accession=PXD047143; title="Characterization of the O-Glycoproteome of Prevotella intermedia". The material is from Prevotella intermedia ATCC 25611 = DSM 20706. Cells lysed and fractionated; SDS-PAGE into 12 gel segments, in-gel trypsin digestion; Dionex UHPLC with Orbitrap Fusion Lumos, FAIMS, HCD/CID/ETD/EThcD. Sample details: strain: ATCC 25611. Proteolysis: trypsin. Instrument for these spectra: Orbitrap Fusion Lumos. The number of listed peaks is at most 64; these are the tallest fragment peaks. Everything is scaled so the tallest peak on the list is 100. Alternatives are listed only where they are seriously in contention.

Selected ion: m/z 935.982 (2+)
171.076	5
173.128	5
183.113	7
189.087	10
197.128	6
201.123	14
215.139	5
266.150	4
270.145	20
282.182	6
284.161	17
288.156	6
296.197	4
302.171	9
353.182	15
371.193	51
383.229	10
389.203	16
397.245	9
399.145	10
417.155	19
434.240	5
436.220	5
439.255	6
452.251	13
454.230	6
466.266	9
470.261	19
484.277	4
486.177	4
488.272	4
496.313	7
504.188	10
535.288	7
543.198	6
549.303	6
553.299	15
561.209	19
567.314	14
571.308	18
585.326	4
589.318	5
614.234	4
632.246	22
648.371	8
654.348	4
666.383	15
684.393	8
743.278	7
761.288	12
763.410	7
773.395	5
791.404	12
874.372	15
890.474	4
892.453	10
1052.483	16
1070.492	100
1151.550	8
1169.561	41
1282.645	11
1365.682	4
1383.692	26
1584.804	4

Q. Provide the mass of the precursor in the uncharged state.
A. Neutral mass: 1869.949 Da; formula: (m/z − 1.00728) × 2.

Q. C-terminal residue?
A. Cysteine, symbol C.

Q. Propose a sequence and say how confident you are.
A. STVTVTIVPVLEAGSHTC[Carbamidomethyl]
Match confidence: near certain, 99%

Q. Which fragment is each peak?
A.
417.155 y3
504.188 y4
561.209 y5
632.246 y6
761.288 y7
874.372 y8
1070.492 y10
1169.561 y11
1282.645 y12
1383.692 y13
189.087 b2
288.156 b3
389.203 b4
488.272 b5
589.318 b6
399.145 y3-H2O
486.177 y4-H2O
543.198 y5-H2O
614.234 y6-H2O
743.278 y7-H2O
1052.483 y10-H2O
1151.550 y11-H2O
1365.682 y13-H2O
171.076 b2-H2O
270.145 b3-H2O
371.193 b4-H2O
470.261 b5-H2O
571.308 b6-H2O
684.393 b7-H2O
173.128 internal-TV-CO
183.113 internal-TV-H2O
197.128 internal-VP
201.123 internal-TV
215.139 internal-TI
284.161 internal-TVT-H2O
296.197 internal-VPV
302.171 internal-TVT
439.255 internal-PVLE
567.314 internal-PVLEAG

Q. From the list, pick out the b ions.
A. b2, b3, b4, b5 and b6.

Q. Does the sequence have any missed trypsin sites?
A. No.

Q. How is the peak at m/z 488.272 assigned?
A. Identity of m/z 488.272: b5 - the first 5 residues (STVTV), charge 1+.

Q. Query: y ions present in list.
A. y3, y4, y5, y6, y7, y8, y10, y11, y12 and y13.